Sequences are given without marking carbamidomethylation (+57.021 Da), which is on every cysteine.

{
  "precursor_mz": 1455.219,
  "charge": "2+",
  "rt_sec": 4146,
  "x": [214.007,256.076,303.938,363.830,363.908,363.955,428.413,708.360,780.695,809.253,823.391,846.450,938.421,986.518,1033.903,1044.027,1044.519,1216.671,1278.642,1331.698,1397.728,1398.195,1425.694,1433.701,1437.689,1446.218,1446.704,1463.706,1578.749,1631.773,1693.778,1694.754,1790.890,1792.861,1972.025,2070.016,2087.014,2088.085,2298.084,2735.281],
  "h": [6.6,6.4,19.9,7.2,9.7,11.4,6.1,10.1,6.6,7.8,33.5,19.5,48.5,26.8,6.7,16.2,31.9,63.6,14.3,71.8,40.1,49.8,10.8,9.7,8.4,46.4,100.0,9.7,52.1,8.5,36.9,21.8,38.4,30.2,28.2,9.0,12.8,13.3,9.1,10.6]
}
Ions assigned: y7 (846.450); y10 (1216.671); y11 (1331.698); y17 (1972.025); y17^2 (986.518); y18^2 (1044.027); y24^2 (1397.728); b6 (708.360); b7 (823.391); b8 (938.421); b11 (1278.642); b13 (1463.706); b14 (1578.749); b15 (1693.778); y18-NH3 (2070.016); prec-H2O^2 (1446.218)
Match: DTQLHLDDALRGQDDLKEQLAMVER
Reliability: very likely
Runners-up: none
Modifications: none | Formula: C121H201N37O44S | Monoisotopic mass: 2908.4349 Da | Bonds covered: 9 of 24 | Protein match: Myosin-4 (Myh4, Q5SX39) | Protein positions: 1656-1680 | Observed mass: 2908.423 Da

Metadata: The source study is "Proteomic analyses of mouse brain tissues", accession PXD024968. organism=Mus musculus. Proteolytic enzyme: trypsin. Instrument: Q Exactive HF (fragmentation by HCD).